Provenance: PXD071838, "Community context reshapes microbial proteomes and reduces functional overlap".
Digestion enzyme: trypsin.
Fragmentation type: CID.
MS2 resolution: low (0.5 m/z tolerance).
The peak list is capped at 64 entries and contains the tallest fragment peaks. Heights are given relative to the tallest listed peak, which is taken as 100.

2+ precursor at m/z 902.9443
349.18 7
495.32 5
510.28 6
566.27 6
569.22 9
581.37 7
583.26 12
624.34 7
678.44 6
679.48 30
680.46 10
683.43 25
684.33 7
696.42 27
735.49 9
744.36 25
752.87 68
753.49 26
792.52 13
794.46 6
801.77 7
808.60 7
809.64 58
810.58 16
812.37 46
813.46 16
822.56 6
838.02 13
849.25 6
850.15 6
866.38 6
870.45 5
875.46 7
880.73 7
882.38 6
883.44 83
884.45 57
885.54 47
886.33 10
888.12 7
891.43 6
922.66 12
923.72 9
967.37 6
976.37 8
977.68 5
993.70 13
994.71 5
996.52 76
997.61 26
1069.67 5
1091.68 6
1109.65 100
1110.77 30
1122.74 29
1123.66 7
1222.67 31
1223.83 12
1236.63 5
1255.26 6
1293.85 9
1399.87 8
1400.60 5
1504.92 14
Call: DANPNAIILAENYGSSR (99%)
Mods: none
Molecular formula: C76H121N23O28
Theoretical neutral mass: 1803.8751 Da
Mass error: -0.6 ppm
Intensity explained: 78%
Bond coverage: 11 of 16
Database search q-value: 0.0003
From protein: Alpha-glucosidase (SAMN02745229_02844, A0A1M5ZZ77)
Location: 413-429
Organism: Butyrivibrio fibrisolvens
Residues the ladder does not order: D1-N3, P4-N5, S15-R17
Annotation:
349.18 7 y3
495.32 5 b5-NH3
510.28 6 none
566.27 6 b6-NH3
569.22 9 y5
581.37 7 none
583.26 12 b6
624.34 7 none
678.44 6 b7-H2O
679.48 30 b7-NH3
680.46 10 b7-NH3 M+1
683.43 25 y6
684.33 7 y6 M+1
696.42 27 b7
735.49 9 none
744.36 25 none
752.87 68 y14++
753.49 26 none
792.52 13 b8-NH3
794.46 6 y7-H2O
801.77 7 none
808.60 7 none
809.64 58 b8
810.58 16 b8 M+1
812.37 46 y7
813.46 16 y7 M+1
822.56 6 none
838.02 13 none
849.25 6 none
850.15 6 none
866.38 6 y8-NH3
870.45 5 none
875.46 7 none
880.73 7 none
882.38 6 none
883.44 83 y8
884.45 57 y8 M+1
885.54 47 none
886.33 10 none
888.12 7 none
891.43 6 none
922.66 12 b9
923.72 9 b9 M+1
967.37 6 none
976.37 8 none
977.68 5 none
993.70 13 b10
994.71 5 b10 M+1
996.52 76 y9
997.61 26 y9 M+1
1069.67 5 none
1091.68 6 y10-H2O
1109.65 100 y10
1110.77 30 y10 M+1
1122.74 29 b11
1123.66 7 b11 M+1
1222.67 31 y11
1223.83 12 y11 M+1
1236.63 5 b12
1255.26 6 none
1293.85 9 y12
1399.87 8 b13
1400.60 5 none
1504.92 14 y14